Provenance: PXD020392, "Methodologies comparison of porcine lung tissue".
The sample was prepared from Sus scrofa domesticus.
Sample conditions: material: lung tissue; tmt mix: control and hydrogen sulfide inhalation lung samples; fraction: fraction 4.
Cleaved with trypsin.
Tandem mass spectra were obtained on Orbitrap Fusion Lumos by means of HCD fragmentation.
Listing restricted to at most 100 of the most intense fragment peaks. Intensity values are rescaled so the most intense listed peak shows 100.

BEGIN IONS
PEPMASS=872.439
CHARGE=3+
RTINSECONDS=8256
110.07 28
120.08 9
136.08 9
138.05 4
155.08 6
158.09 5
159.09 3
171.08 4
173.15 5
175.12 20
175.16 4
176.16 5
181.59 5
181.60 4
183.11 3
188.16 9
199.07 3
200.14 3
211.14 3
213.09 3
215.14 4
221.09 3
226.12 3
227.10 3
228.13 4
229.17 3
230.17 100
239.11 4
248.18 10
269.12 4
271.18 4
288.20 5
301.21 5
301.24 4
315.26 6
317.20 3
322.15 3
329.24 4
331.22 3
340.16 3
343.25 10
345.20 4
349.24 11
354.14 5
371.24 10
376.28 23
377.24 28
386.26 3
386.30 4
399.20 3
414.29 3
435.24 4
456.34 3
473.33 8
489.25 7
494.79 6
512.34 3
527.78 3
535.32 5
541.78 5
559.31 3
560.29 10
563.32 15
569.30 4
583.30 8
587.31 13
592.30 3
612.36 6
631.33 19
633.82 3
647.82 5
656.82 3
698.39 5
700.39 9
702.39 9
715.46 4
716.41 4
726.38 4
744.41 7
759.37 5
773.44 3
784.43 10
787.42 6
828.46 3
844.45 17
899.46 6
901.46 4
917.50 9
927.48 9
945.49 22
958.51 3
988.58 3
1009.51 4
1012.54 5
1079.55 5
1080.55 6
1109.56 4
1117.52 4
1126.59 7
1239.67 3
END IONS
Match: [TMT6plex]-PMEISGTHTEINLDNAIDM[Oxidation]IR
Assignment confidence: 99%
Formula: C107[13C]4H184N29[15N]O38S2
Calculated monoisotopic mass: 2614.2934 Da
Bonds covered: 11 of 20
Observed mass: 2614.295 Da
Residues whose order the peaks leave open: P1-E3, I11-D18
Fragment matches: 110.07: imm(H) | 158.09: y1-NH3 | 175.12: y1 | 230.17: whole tag | 271.18: y2-NH3 | 288.20: y2 | 322.15: internal THT-H2O | 340.16: internal THT | 371.24: y3-CH4SO | 435.24: y3 | 541.78: b8++ | 559.31: a3 | 569.30: b3-H2O | 583.30: b9-H2O++ | 587.31: b3 | 592.30: b9++ | 647.82: b10-H2O++ | 656.82: b10++ | 700.39: b4 | 784.43: y7-CH4SO | 787.42: b5 | 844.45: b6 | 899.46: y8-CH4SO | 917.50: a7 | 927.48: b7-H2O | 945.49: b7 | 1012.54: y9-CH4SO | 1126.59: y10-CH4SO | 1239.67: y11-CH4SO